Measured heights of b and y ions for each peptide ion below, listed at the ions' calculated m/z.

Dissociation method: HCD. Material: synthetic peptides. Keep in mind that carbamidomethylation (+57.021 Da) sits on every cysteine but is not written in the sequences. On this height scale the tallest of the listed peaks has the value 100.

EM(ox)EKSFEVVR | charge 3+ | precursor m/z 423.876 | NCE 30
    373.256 | 100 "y3"
    502.298 | 77 "y4"
    274.187 | 59 "y2"
    175.119 | 47 "y1"
    736.399 | 32 "y6"
    649.367 | 17 "y5"
    432.751 | 7 "y7^2"
    570.790 | 6 "y9^2"
    497.272 | 6 "y8^2"
    277.085 | 2 "b2"
    325.187 | 2 "y5^2"
    187.132 | 1 "y3^2"

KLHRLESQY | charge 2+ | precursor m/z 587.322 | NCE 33
    932.458 | 100 "y7"
    496.785 | 45 "b8^2"
    1045.542 | 43 "y8"
    466.733 | 28 "y7^2"
    777.473 | 25 "b6"
    182.081 | 22 "y1"
    795.400 | 15 "y6"
    432.756 | 15 "b7^2"
    992.564 | 12 "b8"
    242.186 | 12 "b2"
    535.346 | 11 "b4"
    389.240 | 10 "b6^2"
    523.275 | 6 "y8^2"

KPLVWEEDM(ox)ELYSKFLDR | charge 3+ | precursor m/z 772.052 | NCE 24
    938.925 | 100 "y14^2"
    1093.527 | 93 "y17^2"
    928.489 | 76 "y7"
    765.425 | 68 "y6"
    175.119 | 56 "y1"
    438.307 | 51 "b4"
    1045.001 | 50 "y16^2"
    988.459 | 47 "y15^2"
    550.298 | 46 "y4"
    1070.519 | 46 "b17^2"
    659.329 | 45 "y10^2"
    521.290 | 36 "y8^2"
    637.292 | 33 "b10^2"
    226.155 | 29 "b2"
    678.393 | 28 "y5"
    845.885 | 26 "y13^2"
    464.748 | 26 "y7^2"
    997.499 | 24 "b8"
    693.834 | 23 "b11^2"
    781.364 | 22 "y12^2"
    956.464 | 21 "b15^2"
    383.216 | 19 "y6^2"
    1273.577 | 19 "b10"
    1170.615 | 18 "y9"
    339.239 | 18 "b3"
    716.842 | 16 "y11^2"
    1013.006 | 16 "b16^2"
    775.366 | 14 "b12^2"
    1041.573 | 13 "y8"
    403.230 | 12 "y3"
    1386.661 | 12 "b11"
    290.146 | 10 "y2"
    572.771 | 10 "b9^2"
    624.387 | 9 "b5"
    1549.724 | 7 "b12"

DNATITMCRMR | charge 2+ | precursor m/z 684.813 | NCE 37
    627.299 | 100 "y10^2"
    230.077 | 100 "b2"
    175.119 | 50 "y1"
    301.114 | 36 "b3"
    402.162 | 24 "b4"
    570.278 | 18 "y9^2"
    854.379 | 15 "y6"
    534.759 | 15 "y8^2"
    306.159 | 12 "y2"
    1063.466 | 8 "b9"
    967.463 | 8 "y7"
    484.235 | 7 "y7^2"
    622.291 | 7 "y4"
    427.693 | 4 "y6^2"
    753.332 | 4 "y5"
    377.169 | 3 "y5^2"

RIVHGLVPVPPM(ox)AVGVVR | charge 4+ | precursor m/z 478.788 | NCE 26
    486.311 | 100 "b9^2"
    471.266 | 67 "y9^2"
    388.250 | 62 "b7^2"
    430.277 | 44 "y4"
    600.383 | 29 "y6"
    436.777 | 24 "b8^2"
    775.494 | 24 "b7"
    844.471 | 22 "y8"
    338.716 | 18 "b6^2"
    529.346 | 17 "y5"
    356.894 | 16 "b10^3"
    389.245 | 11 "b11^3"
    438.257 | 8 "b12^3"
    971.615 | 8 "b9"
    747.418 | 8 "y7"
    282.174 | 7 "b5^2"
    422.739 | 6 "y8^2"
    656.882 | 6 "b12^2"
    676.425 | 6 "b6"
    692.400 | 5 "b13^2"
    534.837 | 4 "b10^2"
    563.341 | 3 "b5"
    373.256 | 2 "y3"
    175.119 | 2 "y1"
    265.176 | 2 "y5^2"
    506.320 | 2 "b4"
    941.524 | 2 "y9"
    253.664 | 2 "b4^2"
    461.936 | 1 "b13^3"
    274.187 | 1 "y2"
    291.520 | 1 "b8^3"
    569.326 | 1 "y11^2"
    369.261 | 1 "b3"
    583.364 | 1 "b11^2"
    878.519 | 1 "y17^2"
    618.860 | 1 "y12^2"

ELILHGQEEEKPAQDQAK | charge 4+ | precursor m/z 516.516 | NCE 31
    569.948 | 100 "y15^3"
    532.253 | 99 "y14^3"
    607.643 | 76 "y16^3"
    757.384 | 67 "y7"
    729.347 | 53 "y13^2"
    589.294 | 51 "y5"
    507.764 | 49 "y9^2"
    147.113 | 28 "y1"
    379.196 | 28 "y7^2"
    660.331 | 24 "y6"
    797.876 | 23 "y14^2"
    572.286 | 20 "y10^2"
    295.151 | 20 "y5^2"
    436.226 | 18 "b11^3"
    636.807 | 18 "y11^2"
    461.235 | 13 "y4"
    243.134 | 13 "b2"
    492.256 | 13 "b13^3"
    443.243 | 12 "y8^2"
    700.836 | 11 "y12^2"
    346.208 | 8 "y3"

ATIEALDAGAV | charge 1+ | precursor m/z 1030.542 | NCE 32
    415.219 | 100 "b4"
    486.256 | 72 "b5"
    714.367 | 19 "b7"
    286.176 | 19 "b3"
    173.092 | 19 "b2"
    599.340 | 14 "b6"
    842.425 | 8 "b9"
    317.182 | 6 "y4"
    785.404 | 5 "b8"
    246.145 | 5 "y3"
    189.123 | 5 "y2"
    545.293 | 5 "y6"
    118.086 | 3 "y1"

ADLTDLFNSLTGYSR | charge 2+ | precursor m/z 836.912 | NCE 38
    1044.511 | 100 "y9"
    897.442 | 80 "y8"
    783.400 | 44 "y7"
    583.283 | 43 "y5"
    1157.595 | 41 "y10"
    482.236 | 36 "y4"
    1272.622 | 36 "y11"
    300.155 | 33 "b3"
    175.119 | 30 "y1"
    262.151 | 25 "y2"
    696.367 | 23 "y6"
    187.071 | 22 "b2"
    1373.670 | 20 "y12"
    516.230 | 16 "b5"
    401.203 | 14 "b4"
    425.214 | 9 "y3"
    629.314 | 4 "b6"
    687.338 | 1 "y12^2"
    1486.754 | 1 "y13"
    776.383 | 1 "b7"

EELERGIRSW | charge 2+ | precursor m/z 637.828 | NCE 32
    508.785 | 100 "y8^2"
    535.783 | 82 "b9^2"
    573.307 | 78 "y9^2"
    492.267 | 65 "b8^2"
    618.336 | 63 "y5"
    387.722 | 62 "y6^2"
    259.092 | 49 "b2"
    292.129 | 34 "y2"
    205.097 | 25 "y1"
    448.230 | 21 "y3"
    657.320 | 16 "b5"
    827.426 | 10 "b7"
    372.177 | 6 "b3"
    561.314 | 6 "y4"
    452.243 | 6 "y7^2"
    714.342 | 5 "b6"

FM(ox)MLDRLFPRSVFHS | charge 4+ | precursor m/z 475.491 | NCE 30
    535.617 | 100 "y13^3"
    584.629 | 99 "y14^3"
    755.389 | 67 "b12^2"
    491.937 | 26 "y12^3"
    243.109 | 17 "y2"
    106.050 | 15 "y1"
    623.346 | 10 "y10^2"
    295.111 | 10 "b2"
    415.900 | 9 "y10^3"
    828.923 | 8 "b13^2"
    829.432 | 6 "y7"
    737.402 | 5 "y12^2"
    545.296 | 5 "y9^2"
    454.242 | 5 "y11^3"
    415.219 | 4 "y7^2"
    390.177 | 4 "y3"
    245.126 | 4 "y4^2"
    552.951 | 4 "b13^3"

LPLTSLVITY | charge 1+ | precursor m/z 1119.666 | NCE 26
    724.460 | 100 "b7"
    837.544 | 56 "b8"
    625.392 | 31 "b6"
    512.308 | 19 "b5"
    938.592 | 15 "b9"
    425.276 | 6 "b4"
    211.144 | 2 "b2"
    324.228 | 2 "b3"
    1006.582 | 2 "y9"
    796.445 | 1 "y7"
    396.213 | 1 "y3"
    283.129 | 1 "y2"
    608.365 | 1 "y5"
    695.397 | 1 "y6"
    495.281 | 1 "y4"
    909.529 | 1 "y8"

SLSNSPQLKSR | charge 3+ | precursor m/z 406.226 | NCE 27
    508.778 | 100 "y9^2"
    364.724 | 36 "y6^2"
    728.441 | 32 "y6"
    408.240 | 30 "y7^2"
    201.123 | 21 "b2"
    465.262 | 14 "y8^2"
    815.473 | 10 "y7"
    503.330 | 9 "y4"
    262.151 | 9 "y2"
    390.246 | 7 "y3"
    175.119 | 7 "y1"
    631.389 | 5 "y5"
    565.320 | 3 "y10^2"
    316.198 | 1 "y5^2"

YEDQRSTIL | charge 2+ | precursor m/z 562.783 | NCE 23
    832.452 | 100 "y7"
    880.380 | 89 "b7"
    293.113 | 54 "b2"
    993.464 | 47 "b8"
    497.235 | 44 "b8^2"
    440.693 | 38 "b7^2"
    245.186 | 28 "y2"
    132.102 | 26 "y1"
    961.495 | 22 "y8"
    717.425 | 14 "y6"
    692.300 | 9 "b5"
    408.140 | 8 "b3"
    589.367 | 7 "y5"
    779.332 | 6 "b6"
    536.199 | 2 "b4"
    481.251 | 2 "y8^2"
    390.170 | 2 "b6^2"
    346.234 | 1 "y3"
    416.730 | 1 "y7^2"

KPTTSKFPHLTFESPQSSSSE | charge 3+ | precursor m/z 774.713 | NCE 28
    801.420 | 100 "b14^2"
    235.092 | 75 "y2"
    913.975 | 46 "b16^2"
    148.060 | 41 "y1"
    757.904 | 32 "b13^2"
    957.491 | 20 "b17^2"
    322.124 | 16 "y3"
    721.300 | 14 "y7"
    226.155 | 13 "b2"
    849.946 | 13 "b15^2"
    1001.007 | 13 "b18^2"
    1044.523 | 10 "b19^2"
    790.446 | 10 "b7"
    693.382 | 10 "b12^2"
    569.324 | 9 "b10^2"
    496.189 | 9 "y5"
    409.157 | 6 "y4"
    619.848 | 6 "b11^2"
    643.377 | 5 "b6"
    808.332 | 4 "y8"
    1137.641 | 4 "b10"
    1601.832 | 4 "b14"
    515.282 | 4 "b5"
    1514.800 | 3 "b13"
    327.203 | 3 "b3"
    1024.557 | 3 "b9"
    428.250 | 3 "b4"
    512.782 | 2 "b9^2"
    1097.519 | 2 "y20^2"
    1088.039 | 2 "b20^2"